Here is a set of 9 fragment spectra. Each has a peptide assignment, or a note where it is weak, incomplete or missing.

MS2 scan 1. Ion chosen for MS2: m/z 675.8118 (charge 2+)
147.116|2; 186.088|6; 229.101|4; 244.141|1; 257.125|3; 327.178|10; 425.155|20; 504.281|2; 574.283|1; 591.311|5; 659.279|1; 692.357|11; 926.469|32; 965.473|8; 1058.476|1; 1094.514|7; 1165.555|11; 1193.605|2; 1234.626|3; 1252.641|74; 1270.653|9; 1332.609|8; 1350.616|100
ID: GAAGEPEAGSDYVK
Match confidence: weak, 60%
Alternative assignments: something else (weak, 40%)
Labelled peaks: 147.116 is y1, 257.125 is b4, 965.473 is y9, 1094.514 is y10, 1350.616 is precursor

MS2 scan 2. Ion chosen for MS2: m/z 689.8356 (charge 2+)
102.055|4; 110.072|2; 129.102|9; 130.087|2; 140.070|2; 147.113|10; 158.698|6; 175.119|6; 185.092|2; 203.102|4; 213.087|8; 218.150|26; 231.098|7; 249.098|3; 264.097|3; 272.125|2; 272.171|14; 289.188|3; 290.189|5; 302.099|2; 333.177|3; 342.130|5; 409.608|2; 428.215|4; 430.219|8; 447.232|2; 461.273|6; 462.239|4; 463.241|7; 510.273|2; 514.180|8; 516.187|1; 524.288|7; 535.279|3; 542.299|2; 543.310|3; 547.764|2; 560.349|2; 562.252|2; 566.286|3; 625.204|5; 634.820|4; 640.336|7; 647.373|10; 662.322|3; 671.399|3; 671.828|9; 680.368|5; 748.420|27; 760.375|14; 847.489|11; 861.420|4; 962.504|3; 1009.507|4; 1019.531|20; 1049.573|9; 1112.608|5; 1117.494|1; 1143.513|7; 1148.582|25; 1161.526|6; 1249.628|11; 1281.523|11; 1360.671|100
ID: ETEGDVTSVKDAK
Match confidence: very strong, 99%
Alternative assignments: n/a
Share of listed intensity explained: 43%
Bonds covered: 10 of 12
Residues whose order the peaks leave open: G4-D5, S8-V9
Labelled peaks: 102.055 is a1, 129.102 is y1-H2O, 130.087 is y1-NH3, 147.113 is y1, 203.102 is a2, 213.087 is b2-H2O, 218.150 is y2, 231.098 is b2, 272.125 is internal GDV, 302.099 is internal EGD, 333.177 is y3, 342.130 is b3-H2O, 461.273 is y4, 510.273 is y10²⁺, 514.180 is b5-H2O, 543.310 is y5-NH3, 566.286 is y11-NH3²⁺, 647.373 is y6, 748.420 is y7, 847.489 is y8, 1019.531 is y10, 1143.513 is b11-H2O, 1148.582 is y11, 1161.526 is b11, 1249.628 is y12

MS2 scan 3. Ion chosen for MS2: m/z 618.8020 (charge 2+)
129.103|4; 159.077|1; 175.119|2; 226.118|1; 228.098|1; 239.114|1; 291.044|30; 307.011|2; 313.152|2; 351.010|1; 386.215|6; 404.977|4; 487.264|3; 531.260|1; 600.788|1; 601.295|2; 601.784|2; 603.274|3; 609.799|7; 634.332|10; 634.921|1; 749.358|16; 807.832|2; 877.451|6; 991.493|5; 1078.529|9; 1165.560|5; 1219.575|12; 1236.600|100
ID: ASSNKDFTPNR
Match confidence: very strong, 99%
Alternative assignments: n/a
Share of listed intensity explained: 74%
Bonds covered: 9 of 10
Residues whose order the peaks leave open: P9-N10
Labelled peaks: 159.077 is b2, 175.119 is y1, 228.098 is b3-H2O, 313.152 is internal TPN, 386.215 is y3, 487.264 is y4, 531.260 is y9-NH3²⁺, 603.274 is b6, 609.799 is precursor-H2O²⁺, 634.332 is y5, 749.358 is y6, 877.451 is y7, 991.493 is y8, 1078.529 is y9, 1165.560 is y10, 1236.600 is precursor

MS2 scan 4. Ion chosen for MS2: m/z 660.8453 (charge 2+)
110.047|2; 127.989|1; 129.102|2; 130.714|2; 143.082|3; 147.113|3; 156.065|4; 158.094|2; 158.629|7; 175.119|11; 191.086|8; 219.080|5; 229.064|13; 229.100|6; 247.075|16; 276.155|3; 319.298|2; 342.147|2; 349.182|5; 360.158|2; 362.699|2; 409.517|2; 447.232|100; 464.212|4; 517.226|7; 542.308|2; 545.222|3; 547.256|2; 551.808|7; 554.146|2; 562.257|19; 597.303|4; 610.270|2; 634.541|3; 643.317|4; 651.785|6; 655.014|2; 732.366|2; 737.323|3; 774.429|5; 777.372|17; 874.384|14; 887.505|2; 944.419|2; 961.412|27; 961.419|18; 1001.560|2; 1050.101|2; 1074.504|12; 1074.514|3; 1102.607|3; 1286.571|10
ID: SMTNLQIKEEK
Match confidence: strong, 90%
Alternative assignments: n/a
Share of listed intensity explained: 11%
Bonds covered: 6 of 10
Residues whose order the peaks leave open: S1-M2, Q6-E9
Labelled peaks: 129.102 is y1-H2O, 147.113 is y1, 191.086 is a2, 219.080 is b2, 276.155 is y2, 547.256 is b5, 551.808 is y9²⁺, 774.429 is y6, 887.505 is y7, 1001.560 is y8, 1102.607 is y9

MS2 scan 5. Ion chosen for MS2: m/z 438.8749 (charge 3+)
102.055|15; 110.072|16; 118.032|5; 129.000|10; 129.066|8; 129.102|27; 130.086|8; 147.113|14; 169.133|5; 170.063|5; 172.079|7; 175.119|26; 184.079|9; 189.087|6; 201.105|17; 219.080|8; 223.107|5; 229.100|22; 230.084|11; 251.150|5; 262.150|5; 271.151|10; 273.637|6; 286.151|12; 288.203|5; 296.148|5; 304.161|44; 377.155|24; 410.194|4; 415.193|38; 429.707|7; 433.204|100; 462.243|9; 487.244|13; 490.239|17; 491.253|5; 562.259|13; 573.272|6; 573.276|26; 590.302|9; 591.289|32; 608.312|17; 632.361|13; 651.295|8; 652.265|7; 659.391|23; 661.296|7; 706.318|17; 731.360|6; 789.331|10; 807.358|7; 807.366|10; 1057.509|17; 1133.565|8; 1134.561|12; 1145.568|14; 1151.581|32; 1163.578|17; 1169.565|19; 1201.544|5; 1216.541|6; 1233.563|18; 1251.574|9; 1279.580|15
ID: QQGTAM(+15.99)TDKYR
Match confidence: weak, 45%
Alternative assignments: GWLNHDETWR via the M+1 peak (very weak, 10%); something else (weak, 45%)
Different peptides fit this precursor.
Labelled peaks, taking the likeliest candidate: 175.119 is y1, 286.151 is a3, 415.193 is b4, 433.204 is precursor-NH3³⁺

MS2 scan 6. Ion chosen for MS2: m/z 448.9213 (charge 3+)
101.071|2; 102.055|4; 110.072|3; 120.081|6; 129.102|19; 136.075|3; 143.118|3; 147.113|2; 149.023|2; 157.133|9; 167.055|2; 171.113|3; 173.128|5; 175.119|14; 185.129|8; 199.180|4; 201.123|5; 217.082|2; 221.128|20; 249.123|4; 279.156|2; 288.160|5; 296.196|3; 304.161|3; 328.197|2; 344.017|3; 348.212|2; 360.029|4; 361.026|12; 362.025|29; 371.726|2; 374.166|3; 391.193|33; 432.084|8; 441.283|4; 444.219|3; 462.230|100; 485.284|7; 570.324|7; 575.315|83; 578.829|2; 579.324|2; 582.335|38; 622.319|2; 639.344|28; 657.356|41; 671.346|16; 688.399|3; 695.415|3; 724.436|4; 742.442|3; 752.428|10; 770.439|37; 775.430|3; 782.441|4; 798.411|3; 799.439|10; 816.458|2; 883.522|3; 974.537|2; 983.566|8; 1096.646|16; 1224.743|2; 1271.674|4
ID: KQALESILASER
Match confidence: very strong, 99%
Alternative assignments: n/a
Share of listed intensity explained: 63%
Bonds covered: 9 of 11
Residues whose order the peaks leave open: K1-A3
Labelled peaks: 101.071 is imm. Q, 102.055 is imm. E, 120.081 is b2-H2O²⁺, 157.133 is internal AL-CO, 173.128 is internal SI-CO, 175.119 is y1, 185.129 is internal AL, 201.123 is internal SI, 217.082 is internal ES, 279.156 is y5-H2O²⁺, 288.160 is y5²⁺, 304.161 is y2, 328.197 is b3, 374.166 is y3-NH3, 391.193 is y3, 441.283 is b4, 444.219 is y4-H2O, 462.230 is y4, 570.324 is b5, 575.315 is y5, 639.344 is b6-H2O, 657.356 is b6, 688.399 is y6, 742.442 is a7, 752.428 is b7-H2O, 770.439 is b7, 775.430 is y7, 883.522 is b8

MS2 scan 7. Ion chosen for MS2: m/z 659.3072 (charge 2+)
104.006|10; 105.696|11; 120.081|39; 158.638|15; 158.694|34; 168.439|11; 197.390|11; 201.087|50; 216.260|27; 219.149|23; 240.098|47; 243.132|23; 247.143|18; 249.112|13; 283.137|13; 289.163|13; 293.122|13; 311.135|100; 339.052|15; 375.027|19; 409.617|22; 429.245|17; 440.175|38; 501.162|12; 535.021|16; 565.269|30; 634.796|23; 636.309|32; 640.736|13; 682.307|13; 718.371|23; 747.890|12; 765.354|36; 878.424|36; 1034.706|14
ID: (-17.03)-QQAELEAFENR
Match confidence: very strong, 99%
Alternative assignments: n/a
Share of listed intensity explained: 57%
Bonds covered: 7 of 10
Residues whose order the peaks leave open: Q1-Q2, F8-E9, N10-R11
Labelled peaks: 120.081 is imm. F, 201.087 is internal AE, 240.098 is b2, 243.132 is internal EL, 283.137 is a3, 289.163 is y2, 293.122 is b3-H2O, 311.135 is b3, 440.175 is b4, 565.269 is y4, 636.309 is y5, 682.307 is b6, 765.354 is y6, 878.424 is y7

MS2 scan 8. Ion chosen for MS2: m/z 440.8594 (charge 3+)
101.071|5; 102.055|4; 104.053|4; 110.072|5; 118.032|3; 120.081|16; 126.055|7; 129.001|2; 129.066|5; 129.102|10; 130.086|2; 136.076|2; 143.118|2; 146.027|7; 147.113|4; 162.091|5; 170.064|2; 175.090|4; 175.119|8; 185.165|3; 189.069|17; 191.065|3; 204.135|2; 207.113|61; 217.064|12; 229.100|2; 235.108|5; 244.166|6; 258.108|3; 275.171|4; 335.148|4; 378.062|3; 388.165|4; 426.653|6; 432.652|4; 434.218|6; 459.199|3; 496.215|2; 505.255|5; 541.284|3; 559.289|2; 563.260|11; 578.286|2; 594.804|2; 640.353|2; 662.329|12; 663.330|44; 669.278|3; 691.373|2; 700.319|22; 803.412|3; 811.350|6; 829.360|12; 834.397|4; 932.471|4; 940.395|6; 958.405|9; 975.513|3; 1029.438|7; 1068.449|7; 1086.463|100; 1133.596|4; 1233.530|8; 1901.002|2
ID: SFGAEEHEVC(+57.02)R
Match confidence: very strong, 99%
Alternative assignments: n/a
Share of listed intensity explained: 59%
Bonds covered: 10 of 10
Residues whose order the peaks leave open: none
Labelled peaks: 101.071 is internal GA-CO, 102.055 is imm. E, 110.072 is imm. H, 120.081 is imm. F, 129.066 is internal GA, 175.119 is y1, 207.113 is a2, 235.108 is b2, 258.108 is internal GAE, 335.148 is y2, 434.218 is y3, 563.260 is y4, 700.319 is y5, 811.350 is y6-H2O, 829.360 is y6, 940.395 is y7-H2O, 958.405 is y7, 1029.438 is y8, 1068.449 is y9-H2O, 1086.463 is y9, 1233.530 is y10

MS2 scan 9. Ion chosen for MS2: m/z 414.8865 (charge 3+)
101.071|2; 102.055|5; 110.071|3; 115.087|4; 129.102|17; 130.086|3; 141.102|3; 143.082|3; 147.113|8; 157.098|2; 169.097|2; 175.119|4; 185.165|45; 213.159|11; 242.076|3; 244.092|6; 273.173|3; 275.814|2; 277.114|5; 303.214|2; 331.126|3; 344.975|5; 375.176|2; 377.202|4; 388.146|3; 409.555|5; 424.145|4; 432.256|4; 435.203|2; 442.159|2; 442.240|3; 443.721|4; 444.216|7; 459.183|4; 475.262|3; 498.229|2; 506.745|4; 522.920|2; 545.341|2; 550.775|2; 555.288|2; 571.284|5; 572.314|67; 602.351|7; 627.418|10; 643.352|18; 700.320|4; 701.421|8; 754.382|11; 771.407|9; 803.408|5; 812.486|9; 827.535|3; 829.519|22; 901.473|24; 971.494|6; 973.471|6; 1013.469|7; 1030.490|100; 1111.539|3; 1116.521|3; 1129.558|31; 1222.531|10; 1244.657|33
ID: LVGSDQAPGRDK
Match confidence: very strong, 99%
Alternative assignments: n/a
Share of listed intensity explained: 62%
Bonds covered: 9 of 11
Residues whose order the peaks leave open: G9-D11
Labelled peaks: 101.071 is imm. Q, 129.102 is y1-H2O, 130.086 is y1-NH3, 141.102 is internal AP-CO, 147.113 is y1, 157.098 is internal VG, 169.097 is internal AP, 185.165 is a2, 213.159 is b2, 244.092 is internal DQ, 331.126 is internal SDQ, 377.202 is y7-H2O²⁺, 388.146 is internal GSDQ, 443.721 is y8²⁺, 475.262 is y4, 506.745 is y10-H2O²⁺, 555.288 is y5-NH3, 572.314 is y5, 643.352 is y6, 754.382 is y7-NH3, 771.407 is y7, 973.471 is y9, 1013.469 is y10-NH3, 1030.490 is y10, 1111.539 is y11-H2O, 1129.558 is y11

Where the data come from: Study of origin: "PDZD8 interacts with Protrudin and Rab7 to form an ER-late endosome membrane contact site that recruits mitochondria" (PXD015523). Species of origin: Homo sapiens. The sample was digested using trypsin. Instrument = Q Exactive Plus. Peaks come from MaxQuant's processed lists, in which most multiply charged fragments are given as 1+.